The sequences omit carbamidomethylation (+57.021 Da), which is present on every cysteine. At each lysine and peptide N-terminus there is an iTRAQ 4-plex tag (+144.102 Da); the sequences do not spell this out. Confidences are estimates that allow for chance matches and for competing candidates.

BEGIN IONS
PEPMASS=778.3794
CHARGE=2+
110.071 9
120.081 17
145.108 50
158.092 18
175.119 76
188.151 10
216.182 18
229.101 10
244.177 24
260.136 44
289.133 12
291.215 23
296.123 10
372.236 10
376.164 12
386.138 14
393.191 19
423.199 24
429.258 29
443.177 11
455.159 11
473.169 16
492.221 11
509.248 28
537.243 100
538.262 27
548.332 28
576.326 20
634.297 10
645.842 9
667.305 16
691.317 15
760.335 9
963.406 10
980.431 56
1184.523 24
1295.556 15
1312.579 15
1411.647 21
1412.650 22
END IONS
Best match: VQGFPSEESFER - 0.99
Calculated monoisotopic mass: 1554.7436 Da
Mass error: +0.4 ppm
Intensity explained: 52%
Bond coverage: 7 of 11
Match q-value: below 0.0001
Source protein: ATP-binding cassette transporter sub-family A member 14 (Abca14, Q6XBG3)
Protein positions: 104-115
Species: Mus musculus
Stretches of unproven order: P5-E7, S9-E11
Fragment ions: imm(F) (120.081), tag ion (145.108), y(1)-NH3 (158.092), y(1) (175.119), a(1) (216.182), b(1) (244.177), b(2) (372.236), b(3) (429.258), int(PSEE) (443.177), y(4) (538.262), a(4) (548.332), b(4) (576.326), y(5) (667.305), y(8)-NH3 (963.406), y(8) (980.431), y(10) (1184.523), y(11)-NH3 (1295.556), y(11) (1312.579)

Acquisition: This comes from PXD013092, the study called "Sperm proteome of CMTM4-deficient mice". Sample source (organism): Mus musculus. The sample: material: sperm; itraq mix: Cmtm4 knockout and wild type. The protease here was trypsin. Data acquired on Q Exactive.